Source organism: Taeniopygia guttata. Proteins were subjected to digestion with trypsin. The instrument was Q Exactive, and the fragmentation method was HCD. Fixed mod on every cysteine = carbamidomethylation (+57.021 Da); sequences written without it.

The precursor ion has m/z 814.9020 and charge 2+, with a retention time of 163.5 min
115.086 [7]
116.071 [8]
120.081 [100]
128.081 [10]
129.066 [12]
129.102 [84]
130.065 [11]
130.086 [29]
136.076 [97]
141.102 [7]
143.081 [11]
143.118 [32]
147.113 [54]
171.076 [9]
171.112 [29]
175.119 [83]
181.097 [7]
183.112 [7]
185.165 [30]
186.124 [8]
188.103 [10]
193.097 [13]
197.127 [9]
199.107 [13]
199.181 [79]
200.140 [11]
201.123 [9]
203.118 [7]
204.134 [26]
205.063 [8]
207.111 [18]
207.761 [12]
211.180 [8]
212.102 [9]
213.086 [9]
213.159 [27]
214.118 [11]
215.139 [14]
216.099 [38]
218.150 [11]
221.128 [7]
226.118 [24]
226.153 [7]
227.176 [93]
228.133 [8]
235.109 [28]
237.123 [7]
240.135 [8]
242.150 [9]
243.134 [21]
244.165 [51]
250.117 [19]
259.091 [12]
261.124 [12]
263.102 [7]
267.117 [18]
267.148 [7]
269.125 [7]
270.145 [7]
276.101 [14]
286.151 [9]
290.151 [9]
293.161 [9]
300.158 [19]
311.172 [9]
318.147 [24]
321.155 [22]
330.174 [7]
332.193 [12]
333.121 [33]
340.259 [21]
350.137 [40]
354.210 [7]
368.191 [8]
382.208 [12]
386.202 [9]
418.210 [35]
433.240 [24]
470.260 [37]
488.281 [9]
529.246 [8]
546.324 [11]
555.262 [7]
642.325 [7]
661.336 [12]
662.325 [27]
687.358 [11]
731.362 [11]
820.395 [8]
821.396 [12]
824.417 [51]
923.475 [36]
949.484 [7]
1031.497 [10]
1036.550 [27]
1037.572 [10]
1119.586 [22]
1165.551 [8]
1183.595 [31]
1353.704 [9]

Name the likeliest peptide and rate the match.
GAM(ox)GIM(ox)LVYDITNAK (prob. 99%)

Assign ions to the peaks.
| m/z | ion |
|---|---|
| 129.07 | b2 |
| 129.10 | y1-H2O |
| 130.09 | y1-NH3 |
| 136.08 | imm. Y |
| 147.11 | y1 |
| 200.14 | y2-H2O |
| 201.12 | y2-NH3 |
| 212.10 | b3-CH4SO |
| 218.15 | y2 |
| 269.13 | b4-CH4SO |
| 276.10 | b3 |
| 318.15 | internal-M(ox)GI |
| 332.19 | y3 |
| 333.12 | b4 |
| 382.21 | b5-CH4SO |
| 433.24 | y4 |
| 529.25 | b6-CH4SO |
| 546.32 | y5 |
| 642.33 | b7-CH4SO |
| 824.42 | y7 |
| 923.48 | y8 |
| 1183.60 | y10 |
| 1353.70 | y12 |

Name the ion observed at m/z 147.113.
m/z 147.113 is assigned as y1, that is, the last residue (K), charge 1+.